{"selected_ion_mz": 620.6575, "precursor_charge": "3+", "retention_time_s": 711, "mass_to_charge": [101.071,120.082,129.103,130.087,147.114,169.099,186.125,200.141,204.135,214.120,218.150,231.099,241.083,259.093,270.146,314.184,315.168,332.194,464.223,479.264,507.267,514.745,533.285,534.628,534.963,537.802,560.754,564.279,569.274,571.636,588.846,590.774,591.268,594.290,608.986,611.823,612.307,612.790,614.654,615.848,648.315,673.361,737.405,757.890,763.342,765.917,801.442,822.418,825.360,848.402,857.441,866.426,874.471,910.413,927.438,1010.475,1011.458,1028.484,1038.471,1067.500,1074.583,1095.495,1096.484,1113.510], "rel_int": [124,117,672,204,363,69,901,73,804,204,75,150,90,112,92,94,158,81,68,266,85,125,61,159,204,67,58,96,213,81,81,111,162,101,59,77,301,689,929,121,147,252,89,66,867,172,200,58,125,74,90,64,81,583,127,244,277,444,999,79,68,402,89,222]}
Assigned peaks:
- 147.114: y1
- 218.150: y2
- 874.471: y8
- 1074.583: y10
- 537.802: y10(2+)
- 615.848: y12(2+)
- 673.361: y13(2+)
- 737.405: y14(2+)
- 765.917: y15(2+)
- 801.442: y16(2+)
- 534.628: y16(3+)
- 259.093: b2
- 757.890: b15(2+)
- 129.103: y1-H2O
- 130.087: y1-NH3
- 200.141: y2-H2O
- 857.441: y8-NH3
- 241.083: b2-H2O
- 231.099: a2
- 614.654: prec-H2O(3+)
- 101.071: immonium Q
- 534.963: y16(3+) iso1
Possible sequences:
1. EEAGKDGVSLTGRVDQAK	99%
PTMs: none; Calculated monoisotopic mass: 1858.9385 Da; Precursor mass error: +6.6 ppm; Backbone bonds with an ion: 10 of 17; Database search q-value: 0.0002; Protein match: Protein translocase subunit SecE (secE, A0A4P6HK99); Position in protein: 27-44; Residues the ladder does not order: G7-V8, S9-L10, T11-D15
Further peaks fit a co-eluting peptide: NVYRDDFQGK (2+), giving y2 204.135, b2 214.120, y3 332.194, y4 479.264, b4 533.285, y5 594.290, b5 648.315, b6 763.342, b7 910.413, y8 1028.484, b8 1038.471, b9 1095.495

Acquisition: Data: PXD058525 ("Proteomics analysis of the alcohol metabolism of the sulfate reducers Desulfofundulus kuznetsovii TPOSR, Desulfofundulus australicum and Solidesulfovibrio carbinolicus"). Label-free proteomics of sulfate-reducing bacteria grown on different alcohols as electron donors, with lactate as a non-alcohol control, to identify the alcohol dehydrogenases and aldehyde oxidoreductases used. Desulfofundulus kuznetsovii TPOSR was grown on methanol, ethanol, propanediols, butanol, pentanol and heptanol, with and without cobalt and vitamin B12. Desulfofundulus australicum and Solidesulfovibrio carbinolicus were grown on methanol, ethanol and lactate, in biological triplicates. Sample conditions: material: cells; genotype: wild type; treatment: electron donor: ethanol; dose: 20 mM; medium: sulfate basal medium with cobalt and vitamin B12; time: mid-exponential phase. Protease: trypsin. Fragmentation was carried out by HCD, with Orbitrap Exploris 480 as the instrument.